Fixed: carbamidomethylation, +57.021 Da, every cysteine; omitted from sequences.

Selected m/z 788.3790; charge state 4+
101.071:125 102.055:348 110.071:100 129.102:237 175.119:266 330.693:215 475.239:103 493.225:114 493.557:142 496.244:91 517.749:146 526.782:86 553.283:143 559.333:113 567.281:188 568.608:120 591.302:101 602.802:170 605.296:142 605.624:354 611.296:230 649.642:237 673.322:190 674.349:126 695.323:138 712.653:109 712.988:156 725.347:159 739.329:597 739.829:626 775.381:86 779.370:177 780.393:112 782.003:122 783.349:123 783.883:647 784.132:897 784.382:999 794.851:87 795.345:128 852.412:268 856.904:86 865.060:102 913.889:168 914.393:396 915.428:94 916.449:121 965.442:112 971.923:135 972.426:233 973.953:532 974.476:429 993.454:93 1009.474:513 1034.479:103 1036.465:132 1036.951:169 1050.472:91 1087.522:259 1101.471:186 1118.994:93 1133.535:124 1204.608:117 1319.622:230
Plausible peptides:
- EKDRDFSVGVADQHQQEEHQLDQQKR (99%)
Mods: none; Formula: C130H204N44O48; Theoretical neutral mass: 3149.4875 Da; Explained intensity: 55%; Backbone bonds with an ion: 13 of 25; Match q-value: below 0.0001; Precursor neutral mass: 3149.487 Da; Order not shown by the fragments: E1-V8, Q16-E17, H19-L21, Q23-K25
Ion assignments: {"101.071": "imm(Q)", "102.055": "a1", "110.071": "imm(H)", "175.119": "y1", "517.749": "b9++", "526.782": "y8++", "559.333": "y4", "567.281": "b10++", "568.608": "y13+++", "591.302": "y9++", "602.802": "b11++", "611.296": "y14+++", "649.642": "y15+++", "673.322": "y16+++", "674.349": "y5", "725.347": "y18+++", "775.381": "y12-NH3++", "783.883": "y12++", "784.132": "prec-NH3++++", "784.382": "prec-NH3++++ iso1", "852.412": "y13++", "856.904": "b15++", "916.449": "y14++", "965.442": "y15-NH3++", "973.953": "y15++", "1009.474": "y16++", "1034.479": "b9", "1087.522": "y18++", "1204.608": "b11", "1319.622": "b12"}

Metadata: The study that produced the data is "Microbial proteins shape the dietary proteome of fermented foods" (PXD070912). Conditions of this sample: material: tempeh; extract: SDS lysate, S-Trap tryptic peptides. Enzyme: trypsin. Instrument used: Orbitrap Exploris 480. Fragmentation used: HCD.